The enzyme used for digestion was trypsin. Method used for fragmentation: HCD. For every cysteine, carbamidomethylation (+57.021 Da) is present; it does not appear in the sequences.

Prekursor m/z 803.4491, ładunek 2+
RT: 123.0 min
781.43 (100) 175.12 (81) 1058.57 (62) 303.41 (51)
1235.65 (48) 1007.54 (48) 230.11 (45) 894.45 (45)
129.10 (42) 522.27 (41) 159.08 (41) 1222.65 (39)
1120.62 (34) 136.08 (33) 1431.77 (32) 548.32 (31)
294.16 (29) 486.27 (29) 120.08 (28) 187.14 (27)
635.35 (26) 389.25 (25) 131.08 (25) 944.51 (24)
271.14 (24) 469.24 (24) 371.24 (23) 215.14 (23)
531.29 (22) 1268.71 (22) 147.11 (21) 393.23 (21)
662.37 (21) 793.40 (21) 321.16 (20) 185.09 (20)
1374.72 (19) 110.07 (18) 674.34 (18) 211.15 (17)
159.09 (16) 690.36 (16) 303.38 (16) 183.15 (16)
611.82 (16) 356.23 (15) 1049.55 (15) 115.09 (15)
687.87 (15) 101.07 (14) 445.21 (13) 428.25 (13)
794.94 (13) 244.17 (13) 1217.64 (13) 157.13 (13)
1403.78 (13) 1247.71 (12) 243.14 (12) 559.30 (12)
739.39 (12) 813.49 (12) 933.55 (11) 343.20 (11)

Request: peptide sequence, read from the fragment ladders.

The precursor ion at m/z 803.4491 carries charge 2+, so its neutral mass is 1604.884 Da.

Starting from water plus a proton (19.018), the y series reads from the C-terminus:
y1 175.12: +156.10 = R
y? 548.32: +373.20 = a stretch that the mass alone does not identify
y? 662.37: +114.05 = N
y? 793.40: +131.03 = M
y? 894.45: +101.05 = T
y? 1007.54: +113.09 = L/I
y? 1120.62: +113.08 = L/I
y? 1235.65: +115.03 = D
The last y ion falls 370.24 short of MH+, which corresponds to a stretch that the mass alone does not identify

The b ladder begins at 1.007 (a proton) and is read from the N-terminus:
b2 215.14: +214.13 = possibly L/I + T (order not shown)
b3 371.24: +156.10 = R
b4 486.27: +115.03 = D
b? 813.49: +327.22 = a stretch that the mass alone does not identify
b? 1058.57: +245.08 = possibly M + N (order not shown)
b? 1268.71: +210.14 = possibly L/I + P (order not shown)
b? 1431.77: +163.06 = Y
From the final b ion to the full peptide (MH+, water subtracted): 156.11 = R

Reading, N- to C-terminus: [214.13 Da]RDLLTMN[210.14 Da]YR (unresolved stretches are given as masses). L stands for leucine or isoleucine, which have the same mass.

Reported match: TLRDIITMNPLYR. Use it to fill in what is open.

TL accounts for the 214.13 gap (calc. 214.132).
PL accounts for the 210.14 gap (calc. 210.137).
Its calculated mass is 1604.871 Da, and the precursor gives 1604.884.

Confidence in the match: 0.99
Assigned peaks: 136.08 Y immonium, 175.12 y(1), 183.15 int PL-CO, 187.14 a(2), 211.15 int PL, 215.14 b(2), 321.16 y(2)-NH3, 371.24 b(3), 469.24 b(4)-NH3, 486.27 b(4), 531.29 y(4)-NH3, 548.32 y(4), 662.37 y(5), 687.87 y(11)-NH3^2, 793.40 y(6), 794.94 precursor-NH3^2, 813.49 b(7), 894.45 y(7), 1007.54 y(8), 1058.57 b(9), 1120.62 y(9), 1217.64 y(10)-H2O, 1235.65 y(10), 1268.71 b(11), 1374.72 y(11)-NH3, 1403.78 a(12), 1431.77 b(12)